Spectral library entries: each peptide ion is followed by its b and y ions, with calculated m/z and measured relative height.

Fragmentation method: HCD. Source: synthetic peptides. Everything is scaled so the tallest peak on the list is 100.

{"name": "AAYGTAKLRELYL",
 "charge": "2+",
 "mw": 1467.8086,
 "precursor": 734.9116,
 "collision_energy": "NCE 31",
 "peak_list": [[132.102, 6, "y(1)"], [143.081, 17, "b(2)"], [295.165, 32, "y(2)"], [306.145, 12, "b(3)"], [363.166, 17, "b(4)"], [464.214, 9, "b(5)"], [466.769, 4, "b(9)²⁺"], [467.790, 4, "y(7)²⁺"], [503.308, 10, "y(8)²⁺"], [531.291, 24, "b(10)²⁺"], [535.251, 9, "b(6)"], [537.292, 3, "y(4)"], [553.832, 12, "y(9)²⁺"], [582.343, 50, "y(10)²⁺"], [587.833, 38, "b(11)²⁺"], [663.346, 4, "b(7)"], [663.874, 100, "y(11)²⁺"], [669.364, 40, "b(12)²⁺"], [693.393, 25, "y(5)"], [699.393, 35, "y(12)²⁺"], [776.430, 7, "b(8)"], [806.477, 46, "y(6)"], [932.531, 4, "b(9)"], [934.572, 45, "y(7)"], [1005.609, 55, "y(8)"], [1061.574, 5, "b(10)"], [1106.657, 25, "y(9)"], [1163.678, 61, "y(10)"], [1174.658, 14, "b(11)"], [1326.742, 19, "y(11)"]]}

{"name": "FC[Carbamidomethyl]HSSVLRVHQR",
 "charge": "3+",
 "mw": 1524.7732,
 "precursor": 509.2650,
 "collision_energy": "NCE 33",
 "peak_list": [[175.119, 10, "y(1)"], [303.178, 1, "y(2)"], [308.106, 7, "b(2)"], [404.749, 1, "y(6)²⁺"], [440.236, 2, "y(3)"], [445.165, 4, "b(3)"], [497.799, 11, "y(8)²⁺"], [539.305, 3, "y(4)"], [541.315, 54, "y(9)²⁺"], [609.844, 100, "y(10)²⁺"], [689.860, 21, "y(11)²⁺"]]}

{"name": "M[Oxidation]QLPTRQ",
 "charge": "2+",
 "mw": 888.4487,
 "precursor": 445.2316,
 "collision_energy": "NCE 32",
 "peak_list": [[147.076, 2, "y(1)"], [251.143, 9, "y(4)²⁺"], [276.101, 19, "b(2)"], [303.178, 2, "y(2)"], [389.185, 14, "b(3)"], [404.225, 4, "y(3)"], [501.278, 100, "y(4)"], [614.362, 33, "y(5)"], [742.421, 7, "y(6)"]]}